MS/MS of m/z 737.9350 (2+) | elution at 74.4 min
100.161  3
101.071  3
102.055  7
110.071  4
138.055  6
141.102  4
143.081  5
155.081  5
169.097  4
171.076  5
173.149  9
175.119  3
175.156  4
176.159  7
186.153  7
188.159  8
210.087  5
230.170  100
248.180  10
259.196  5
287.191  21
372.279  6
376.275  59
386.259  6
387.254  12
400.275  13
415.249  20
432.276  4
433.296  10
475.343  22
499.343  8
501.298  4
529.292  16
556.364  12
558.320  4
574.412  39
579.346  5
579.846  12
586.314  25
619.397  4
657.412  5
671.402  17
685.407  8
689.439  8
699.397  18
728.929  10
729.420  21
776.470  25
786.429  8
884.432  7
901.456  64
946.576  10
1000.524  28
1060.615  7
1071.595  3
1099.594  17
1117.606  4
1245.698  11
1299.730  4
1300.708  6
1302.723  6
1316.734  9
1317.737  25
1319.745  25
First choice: [TMT6plex]-GQNGISDVVK[TMT6plex] [99%]
Modifications: a TMT 6/10/11-plex tag on the N-terminus and a TMT 6/10/11-plex tag on K10
Elemental formula: C58[13C]8H113N15[15N]2O20
Calculated mass: 1473.8557 Da
Precursor mass error: -0.2 ppm
Protein's organism: Mus musculus
Precursor neutral mass: 1473.855 Da
Termini: one end was not made by the enzyme
Ion assignments:
376.275,y1
475.343,y2
574.412,y3
689.439,y4
776.470,y5
946.576,y7
1060.615,y8
287.191,b1
415.249,b2
529.292,b3
586.314,b4
699.397,b5
786.429,b6
901.456,b7
1000.524,b8
1099.594,b9
884.432,b7-NH3
259.196,a1
387.254,a2
501.298,a3
558.320,a4
671.402,a5
1071.595,a9
728.929,parent-H2O^2+
729.420,parent-NH3^2+
101.071,immonium Q
230.170,whole tag

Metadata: Origin (species): Mus musculus. The sample: material: primary lung fibroblasts; tmt channels: control, hypoosmotic, hyperosmotic, low temperature, high temperature (duplicates) mixed in one run. Proteins were digested with trypsin. The instrument was Q Exactive, and the fragmentation method was HCD.